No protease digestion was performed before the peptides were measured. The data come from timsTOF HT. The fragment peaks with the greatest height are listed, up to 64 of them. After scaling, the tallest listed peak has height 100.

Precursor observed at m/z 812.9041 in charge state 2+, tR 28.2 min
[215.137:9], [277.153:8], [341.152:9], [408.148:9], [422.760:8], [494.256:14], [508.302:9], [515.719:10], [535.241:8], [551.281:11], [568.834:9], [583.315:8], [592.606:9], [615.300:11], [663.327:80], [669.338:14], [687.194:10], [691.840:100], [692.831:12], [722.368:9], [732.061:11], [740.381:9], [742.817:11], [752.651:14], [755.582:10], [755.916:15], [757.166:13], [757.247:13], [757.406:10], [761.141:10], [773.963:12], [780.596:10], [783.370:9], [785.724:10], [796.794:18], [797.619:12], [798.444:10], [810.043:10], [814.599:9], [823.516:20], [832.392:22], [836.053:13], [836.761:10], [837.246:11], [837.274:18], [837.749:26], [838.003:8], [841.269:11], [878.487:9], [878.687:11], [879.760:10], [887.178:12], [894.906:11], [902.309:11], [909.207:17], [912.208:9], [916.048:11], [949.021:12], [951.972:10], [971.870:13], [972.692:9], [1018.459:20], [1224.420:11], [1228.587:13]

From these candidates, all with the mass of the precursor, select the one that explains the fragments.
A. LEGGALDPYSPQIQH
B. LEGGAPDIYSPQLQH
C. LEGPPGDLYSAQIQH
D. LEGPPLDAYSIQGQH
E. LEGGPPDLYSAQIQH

Which one? D, LEGPPLDAYSIQGQH.

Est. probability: 99%
Annotation: 341.152: y_3, 669.338: y_6, 832.392: y_7, 1018.459: y_9, 1228.587: y_11, 663.327: y_12^2, 691.840: y_13^2, 494.256: b_5, 722.368: b_7, 215.137: a_2